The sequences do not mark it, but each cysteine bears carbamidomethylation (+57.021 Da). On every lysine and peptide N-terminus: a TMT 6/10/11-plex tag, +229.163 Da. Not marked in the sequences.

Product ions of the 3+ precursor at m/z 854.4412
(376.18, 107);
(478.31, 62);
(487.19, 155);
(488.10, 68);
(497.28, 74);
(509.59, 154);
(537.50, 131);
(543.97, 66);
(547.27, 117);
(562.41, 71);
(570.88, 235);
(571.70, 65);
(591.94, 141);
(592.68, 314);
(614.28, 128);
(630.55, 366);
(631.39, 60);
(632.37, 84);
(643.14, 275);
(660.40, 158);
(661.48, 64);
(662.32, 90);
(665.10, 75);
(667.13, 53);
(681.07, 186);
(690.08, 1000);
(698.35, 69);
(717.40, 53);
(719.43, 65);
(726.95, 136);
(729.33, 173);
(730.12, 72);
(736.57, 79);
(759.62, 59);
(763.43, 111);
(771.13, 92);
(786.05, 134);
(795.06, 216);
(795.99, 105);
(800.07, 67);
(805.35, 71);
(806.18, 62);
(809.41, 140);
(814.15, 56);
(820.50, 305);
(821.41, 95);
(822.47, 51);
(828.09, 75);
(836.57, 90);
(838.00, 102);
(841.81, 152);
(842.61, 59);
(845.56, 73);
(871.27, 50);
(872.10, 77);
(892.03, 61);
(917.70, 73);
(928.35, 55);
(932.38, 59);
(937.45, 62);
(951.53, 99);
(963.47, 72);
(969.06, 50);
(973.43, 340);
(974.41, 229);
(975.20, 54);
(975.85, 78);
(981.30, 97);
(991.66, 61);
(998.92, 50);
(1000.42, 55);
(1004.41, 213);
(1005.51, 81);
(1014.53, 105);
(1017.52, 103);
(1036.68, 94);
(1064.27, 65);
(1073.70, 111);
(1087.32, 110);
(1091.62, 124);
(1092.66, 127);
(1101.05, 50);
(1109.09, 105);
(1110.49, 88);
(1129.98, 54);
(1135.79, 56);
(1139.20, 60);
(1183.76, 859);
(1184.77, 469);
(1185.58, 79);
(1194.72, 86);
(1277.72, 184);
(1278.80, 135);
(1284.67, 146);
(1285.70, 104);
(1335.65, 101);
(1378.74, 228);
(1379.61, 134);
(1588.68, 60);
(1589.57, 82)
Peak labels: [(547.27, "y4"), (662.32, "y5"), (763.43, "y6"), (973.43, "y8"), (543.97, "y9(2+)"), (1183.76, "y10"), (592.68, "y10(2+)"), (1284.67, "y11"), (643.14, "y11(2+)"), (951.53, "y16(2+)"), (497.28, "b3"), (660.40, "b4"), (820.50, "b5"), (917.70, "b6"), (1004.41, "b7"), (1091.62, "b8"), (1277.72, "b9"), (1378.74, "b10"), (690.08, "b10(2+)"), (1588.68, "b12"), (795.06, "b12(2+)"), (681.07, "b10-18(2+)"), (786.05, "b12-18(2+)"), (661.48, "b4 isotope"), (821.41, "b5 isotope"), (974.41, "y8 isotope"), (1005.51, "b7 isotope"), (1184.77, "y10 isotope"), (1278.80, "b9 isotope"), (1285.70, "y11 isotope"), (1379.61, "b10 isotope")]
Call: PGLYCPSSWTPLPLTDSWVR
P(correct): 99%
Monoisotopic mass: 2560.2987 Da
Mass error: +1.2 ppm
Share of listed intensity explained: 52%
Cleavages seen: 13 of 19
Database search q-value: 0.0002
Protein match: von Willebrand factor A domain-containing protein 5B2 (VWA5B2, Q8N398)
Position in protein: 2-21

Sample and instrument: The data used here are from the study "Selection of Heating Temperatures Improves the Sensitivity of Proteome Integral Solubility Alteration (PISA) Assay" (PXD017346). Sample organism: Homo sapiens. Protein cleavage by trypsin. The spectra come from Orbitrap Fusion, and fragmentation was by CID. Fragment m/z values are accurate only to about 0.5.